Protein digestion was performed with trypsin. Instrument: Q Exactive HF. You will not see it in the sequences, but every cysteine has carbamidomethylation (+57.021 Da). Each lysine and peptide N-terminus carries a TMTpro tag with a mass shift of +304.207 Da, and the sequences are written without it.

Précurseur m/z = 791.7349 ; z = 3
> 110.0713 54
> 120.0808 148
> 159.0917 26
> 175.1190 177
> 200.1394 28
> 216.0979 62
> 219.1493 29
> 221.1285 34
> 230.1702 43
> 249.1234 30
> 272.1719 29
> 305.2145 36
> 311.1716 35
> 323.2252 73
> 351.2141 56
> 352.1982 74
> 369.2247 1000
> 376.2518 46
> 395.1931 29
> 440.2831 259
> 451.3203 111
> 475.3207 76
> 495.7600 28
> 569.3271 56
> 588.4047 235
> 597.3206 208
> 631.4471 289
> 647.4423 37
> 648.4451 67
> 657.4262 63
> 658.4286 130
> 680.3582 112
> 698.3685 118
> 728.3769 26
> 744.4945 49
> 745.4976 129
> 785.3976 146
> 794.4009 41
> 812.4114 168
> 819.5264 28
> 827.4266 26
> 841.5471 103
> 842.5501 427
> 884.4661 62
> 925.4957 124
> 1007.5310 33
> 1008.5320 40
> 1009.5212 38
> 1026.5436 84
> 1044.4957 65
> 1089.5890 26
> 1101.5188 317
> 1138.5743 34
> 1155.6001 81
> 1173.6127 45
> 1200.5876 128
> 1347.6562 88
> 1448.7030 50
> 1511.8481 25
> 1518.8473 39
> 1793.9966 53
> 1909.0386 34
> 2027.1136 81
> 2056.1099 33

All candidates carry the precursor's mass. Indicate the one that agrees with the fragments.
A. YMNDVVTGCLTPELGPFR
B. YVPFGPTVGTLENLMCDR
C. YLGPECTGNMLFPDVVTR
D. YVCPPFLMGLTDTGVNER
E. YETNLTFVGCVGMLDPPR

E.

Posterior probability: 99%
Fragment matches: 175.12 (y1), 272.17 (y2), 369.22 (y3), 728.38 (y6), 785.40 (y7), 884.47 (y8), 1044.50 (y9), 1101.52 (y10), 1200.59 (y11), 1347.66 (y12), 1448.70 (y13), 597.32 (b2), 698.37 (b3), 812.41 (b4), 925.50 (b5), 1026.54 (b6), 1173.61 (b7), 351.21 (y3-H2O), 352.20 (y3-NH3), 680.36 (b3-H2O), 794.40 (b4-H2O), 1008.53 (b6-H2O), 1009.52 (b6-NH3), 1155.60 (b7-H2O), 440.28 (a1), 569.33 (a2), 216.10 (internal TN), 221.13 (internal TF-CO), 249.12 (internal TF), 120.08 (F immonium), 305.21 (whole tag)